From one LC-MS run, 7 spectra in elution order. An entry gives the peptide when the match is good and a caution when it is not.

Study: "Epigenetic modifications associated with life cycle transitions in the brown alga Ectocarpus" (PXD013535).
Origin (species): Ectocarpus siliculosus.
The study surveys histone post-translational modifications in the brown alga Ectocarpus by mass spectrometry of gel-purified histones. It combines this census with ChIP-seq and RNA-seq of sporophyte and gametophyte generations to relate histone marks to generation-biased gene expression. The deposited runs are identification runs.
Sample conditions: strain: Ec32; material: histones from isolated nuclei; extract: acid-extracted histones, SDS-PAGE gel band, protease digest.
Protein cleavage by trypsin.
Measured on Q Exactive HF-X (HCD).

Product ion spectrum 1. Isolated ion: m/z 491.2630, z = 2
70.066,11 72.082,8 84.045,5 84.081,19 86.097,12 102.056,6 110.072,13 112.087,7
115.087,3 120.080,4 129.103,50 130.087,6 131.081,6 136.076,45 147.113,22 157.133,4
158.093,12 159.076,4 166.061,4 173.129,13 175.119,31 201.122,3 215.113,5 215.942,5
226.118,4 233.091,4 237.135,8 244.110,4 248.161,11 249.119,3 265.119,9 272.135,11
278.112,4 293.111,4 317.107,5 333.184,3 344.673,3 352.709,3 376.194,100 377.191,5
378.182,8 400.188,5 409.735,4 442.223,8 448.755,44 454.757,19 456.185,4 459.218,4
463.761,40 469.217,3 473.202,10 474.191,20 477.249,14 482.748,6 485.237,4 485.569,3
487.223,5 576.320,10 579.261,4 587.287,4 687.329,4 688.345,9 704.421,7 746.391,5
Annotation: 147.113 is y1 +K; 378.182 is y3 +GC(+71.04); 477.249 is y4 +V; 576.320 is y5 +V; 704.421 is y6 +K; 352.709 is y6++; 409.735 is y7++ +N; 278.112 is b2 +YN; 129.103 is y1-H2O; 130.087 is y1-NH3; 482.748 is p-NH3++; 72.082 is immonium V; 84.081 is immonium K-NH3; 136.076 is immonium Y
Match: YNKVVGC(+71.04)K (0.75)

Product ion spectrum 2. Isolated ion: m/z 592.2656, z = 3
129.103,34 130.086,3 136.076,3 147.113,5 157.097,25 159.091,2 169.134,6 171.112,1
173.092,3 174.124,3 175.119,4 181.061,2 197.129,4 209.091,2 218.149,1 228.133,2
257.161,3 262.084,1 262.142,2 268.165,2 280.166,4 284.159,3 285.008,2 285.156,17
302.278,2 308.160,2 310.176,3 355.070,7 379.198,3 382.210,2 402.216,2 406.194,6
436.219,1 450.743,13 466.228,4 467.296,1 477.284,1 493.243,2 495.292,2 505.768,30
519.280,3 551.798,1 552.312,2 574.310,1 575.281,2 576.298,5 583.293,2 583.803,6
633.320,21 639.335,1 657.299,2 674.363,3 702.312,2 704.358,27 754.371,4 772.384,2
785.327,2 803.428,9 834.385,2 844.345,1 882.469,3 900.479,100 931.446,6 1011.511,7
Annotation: 147.113 is y1 +K; 674.363 is y5; 834.385 is y6 +C(+57.02); 931.446 is y7 +P; 466.228 is y7++; 657.299 is y10++ +HC(+71.04)A; 262.084 is b2 +NM(+15.99); 844.345 is b7; 129.103 is y1-H2O; 130.086 is y1-NH3; 159.091 is immonium W
Match: NM(+15.99)TVHC(+71.04)APC(+57.02)WQNVK (0.40)

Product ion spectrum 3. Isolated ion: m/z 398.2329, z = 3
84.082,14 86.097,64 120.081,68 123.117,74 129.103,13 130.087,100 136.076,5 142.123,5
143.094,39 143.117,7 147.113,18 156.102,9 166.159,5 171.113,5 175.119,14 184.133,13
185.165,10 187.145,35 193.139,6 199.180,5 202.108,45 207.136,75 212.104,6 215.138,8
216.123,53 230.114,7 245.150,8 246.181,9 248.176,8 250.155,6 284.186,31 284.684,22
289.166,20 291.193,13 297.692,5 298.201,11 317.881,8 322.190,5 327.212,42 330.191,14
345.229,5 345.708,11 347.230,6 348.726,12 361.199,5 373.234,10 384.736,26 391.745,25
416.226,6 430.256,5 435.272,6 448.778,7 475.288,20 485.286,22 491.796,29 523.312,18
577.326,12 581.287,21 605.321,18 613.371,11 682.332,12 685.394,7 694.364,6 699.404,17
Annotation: 147.113 is y1 +K; 246.181 is y2 +V; 347.230 is y3 +T; 475.288 is y5 +GA; 523.312 is y10++; 361.199 is b3 +FGR; 605.321 is b5 +PF; 129.103 is y1-H2O; 130.087 is y1-NH3; 577.326 is a5; 212.104 is internal GAT-H2O; 230.114 is internal GAT; 84.082 is immonium K-NH3; 86.097 is immonium L/I; 120.081 is immonium F
Match: FGRPFLGATVK (0.90)
Monoisotopic mass: 1191.6764 Da
Precursor mass error: +0.4 ppm

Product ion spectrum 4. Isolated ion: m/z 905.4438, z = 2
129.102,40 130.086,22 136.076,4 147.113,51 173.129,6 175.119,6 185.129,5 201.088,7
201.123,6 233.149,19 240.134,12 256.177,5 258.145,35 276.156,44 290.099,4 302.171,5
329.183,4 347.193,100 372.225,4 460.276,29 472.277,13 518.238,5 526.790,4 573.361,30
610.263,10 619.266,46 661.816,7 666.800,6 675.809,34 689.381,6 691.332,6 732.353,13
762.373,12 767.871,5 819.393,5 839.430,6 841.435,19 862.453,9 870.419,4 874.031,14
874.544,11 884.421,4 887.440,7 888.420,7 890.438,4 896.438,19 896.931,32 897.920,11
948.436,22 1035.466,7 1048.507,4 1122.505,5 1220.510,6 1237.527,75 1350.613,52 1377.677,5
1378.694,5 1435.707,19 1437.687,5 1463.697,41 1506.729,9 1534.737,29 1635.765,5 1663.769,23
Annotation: none
Match: unknown

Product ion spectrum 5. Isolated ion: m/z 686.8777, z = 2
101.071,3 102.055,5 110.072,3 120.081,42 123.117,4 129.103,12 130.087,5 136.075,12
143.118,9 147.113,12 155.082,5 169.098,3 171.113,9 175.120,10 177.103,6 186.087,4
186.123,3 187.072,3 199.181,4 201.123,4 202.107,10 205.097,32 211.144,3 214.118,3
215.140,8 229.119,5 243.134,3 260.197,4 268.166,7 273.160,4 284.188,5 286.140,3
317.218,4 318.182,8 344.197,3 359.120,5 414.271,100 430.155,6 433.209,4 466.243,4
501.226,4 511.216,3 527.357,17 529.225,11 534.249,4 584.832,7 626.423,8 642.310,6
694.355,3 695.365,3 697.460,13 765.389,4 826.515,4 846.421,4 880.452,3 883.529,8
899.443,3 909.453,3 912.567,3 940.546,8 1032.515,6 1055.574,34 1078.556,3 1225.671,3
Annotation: 147.113 is y1 +K; 260.197 is y2 +L; 317.218 is y3 +G; 414.271 is y4 +P; 527.357 is y5 +I; 626.423 is y6 +V; 697.460 is y7 +A; 883.529 is y9 +GE; 940.546 is y10 +G; 1055.574 is y11 +N(+0.98); 584.832 is y12++ +L; 1225.671 is y13 +G; 205.097 is b2 +FG; 318.182 is b3 +L; 433.209 is b4 +N(+0.98); 129.103 is y1-H2O; 130.087 is y1-NH3; 177.103 is a2; 143.118 is internal GL-CO; 155.082 is internal PG; 171.113 is internal GL; 187.072 is internal GE; 201.123 is internal LN(+0.98)-CO; 211.144 is internal IP; 229.119 is internal LN(+0.98); 268.166 is internal IPG; 286.140 is internal GLN(+0.98); 359.120 is internal N(+0.98)GGE; 102.055 is immonium E; 120.081 is immonium F
Match: FGLN(+0.98)GGEAVIPGLK (0.99)
Monoisotopic mass: 1371.7398 Da
Precursor mass error: +0.8 ppm

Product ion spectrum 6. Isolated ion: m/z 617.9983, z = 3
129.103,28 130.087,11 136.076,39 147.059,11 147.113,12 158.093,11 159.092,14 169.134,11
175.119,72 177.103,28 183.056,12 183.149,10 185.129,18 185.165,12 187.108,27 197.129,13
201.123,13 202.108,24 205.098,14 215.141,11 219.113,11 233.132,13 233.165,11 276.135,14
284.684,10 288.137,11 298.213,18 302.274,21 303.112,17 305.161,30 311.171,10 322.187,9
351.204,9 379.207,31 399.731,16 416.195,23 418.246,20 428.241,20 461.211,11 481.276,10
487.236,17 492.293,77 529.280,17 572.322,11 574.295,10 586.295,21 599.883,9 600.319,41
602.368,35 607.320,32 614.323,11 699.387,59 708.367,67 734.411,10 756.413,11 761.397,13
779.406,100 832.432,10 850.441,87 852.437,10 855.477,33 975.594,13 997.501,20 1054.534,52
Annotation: 175.119 is y1 +R; 322.187 is y2 +F; 379.207 is y3 +G; 492.293 is y4 +L; 607.320 is y5 +D; 708.367 is y6 +T; 779.406 is y7 +A; 850.441 is y8 +A; 997.501 is y9 +F; 1054.534 is y10 +G; 288.137 is b2 +IC(+71.04); 416.195 is b3 +Q; 529.280 is b4 +L; 600.319 is b5 +A; 699.387 is b6 +V; 855.477 is b8 +VG; 158.093 is y1-NH3; 305.161 is y2-NH3; 761.397 is y7-H2O; 832.432 is y8-H2O; 572.322 is a5; 177.103 is internal GF-CO; 185.129 is internal LA; 205.098 is internal GF; 219.113 is internal FA; 276.135 is internal GFA; 303.112 is internal C(+71.04)Q; 487.236 is internal C(+71.04)QLA
Match: IC(+71.04)QLAVVGFAATDLGFR (0.70)

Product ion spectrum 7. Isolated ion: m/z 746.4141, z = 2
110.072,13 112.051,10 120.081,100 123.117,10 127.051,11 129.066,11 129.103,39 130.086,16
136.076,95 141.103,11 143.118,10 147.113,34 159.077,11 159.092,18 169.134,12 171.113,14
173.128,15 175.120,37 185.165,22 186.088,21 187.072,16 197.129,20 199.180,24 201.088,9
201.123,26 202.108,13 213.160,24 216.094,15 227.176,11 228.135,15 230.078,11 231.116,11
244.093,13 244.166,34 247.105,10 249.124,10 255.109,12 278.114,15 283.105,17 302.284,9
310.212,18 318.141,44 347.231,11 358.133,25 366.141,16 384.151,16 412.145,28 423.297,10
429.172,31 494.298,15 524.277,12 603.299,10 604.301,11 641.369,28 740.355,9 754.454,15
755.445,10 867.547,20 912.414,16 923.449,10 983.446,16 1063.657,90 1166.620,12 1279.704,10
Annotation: 147.113 is y1 +K; 347.231 is y3 +TV; 494.298 is y4 +F; 641.369 is y5 +F; 754.454 is y6 +I; 867.547 is y7 +L; 1063.657 is y9 +PV; 187.072 is b2 +AN(+0.98); 244.093 is b3 +G; 429.172 is b5 +GQ; 129.103 is y1-H2O; 130.086 is y1-NH3; 283.105 is b4-H2O; 412.145 is b5-NH3; 159.077 is a2; 230.078 is internal N(+0.98)GG; 310.212 is internal PVL; 423.297 is internal PVLI; 120.081 is immonium F
Match: AN(+0.98)GGQPVLIFFTVK (0.98)
Monoisotopic mass: 1490.8133 Da
Precursor mass error: +0.2 ppm